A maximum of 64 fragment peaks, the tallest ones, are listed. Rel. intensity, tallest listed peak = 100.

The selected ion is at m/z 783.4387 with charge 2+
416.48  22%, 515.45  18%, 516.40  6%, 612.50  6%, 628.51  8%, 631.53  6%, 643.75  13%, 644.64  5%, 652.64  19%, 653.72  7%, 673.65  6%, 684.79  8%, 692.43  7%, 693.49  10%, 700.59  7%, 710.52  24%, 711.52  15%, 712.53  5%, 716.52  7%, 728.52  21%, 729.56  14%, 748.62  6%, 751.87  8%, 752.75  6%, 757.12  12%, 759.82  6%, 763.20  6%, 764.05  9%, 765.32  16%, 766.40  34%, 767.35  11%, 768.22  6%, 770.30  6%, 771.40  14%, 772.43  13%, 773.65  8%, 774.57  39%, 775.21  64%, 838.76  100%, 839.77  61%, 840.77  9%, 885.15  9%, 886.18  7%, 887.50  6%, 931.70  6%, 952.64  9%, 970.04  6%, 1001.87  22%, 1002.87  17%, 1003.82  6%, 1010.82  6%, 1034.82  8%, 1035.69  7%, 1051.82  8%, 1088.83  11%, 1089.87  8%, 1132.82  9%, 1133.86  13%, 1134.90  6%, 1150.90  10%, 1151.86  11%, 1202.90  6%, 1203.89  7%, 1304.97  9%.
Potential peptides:
  VYTNSYPLLVLQR (0.99)
PTMs: none; Chemical formula: C73H116N18O20; Theoretical neutral mass: 1564.8613 Da; Precursor mass error: +1.0 ppm; Share of listed intensity explained: 50%; Backbone bonds with an ion: 8 of 12; Protein match: C2 domain-containing protein (SELMODRAFT_123924, D8SSQ2); Protein positions: 454-466; Residues the ladder does not order: V1-Y2, P7-L8, L11-R13
Fragment ions:
- y(3), 416.48
- y(4), 515.45
- y(4) isotope, 516.40
- y(5), 628.51
- y(11)++, 652.64
- a(6), 700.59
- b(6)-H2O, 710.52
- b(6), 728.52
- precursor-H2O++, 774.57
- y(7), 838.76
- y(7) isotope, 839.77
- y(8), 1001.87
- y(8) isotope, 1002.87
- b(9)-NH3, 1034.82
- b(9), 1051.82
- y(9), 1088.83
- y(9) isotope, 1089.87
- b(10)-H2O, 1132.82
- b(10)-NH3, 1133.86
- b(10)-NH3 isotope, 1134.90
- b(10), 1150.90
- y(10), 1202.90

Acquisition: Origin (species): Selaginella moellendorffii. Sample conditions: run type: fraction series; material: green tissue; extract: native protein extract, size exclusion chromatography; fraction: SEC fraction 05. The proteins had been digested by trypsin. Spectrometer: Orbitrap Fusion Lumos. Fragment masses are of low resolution, good to about 0.5 m/z.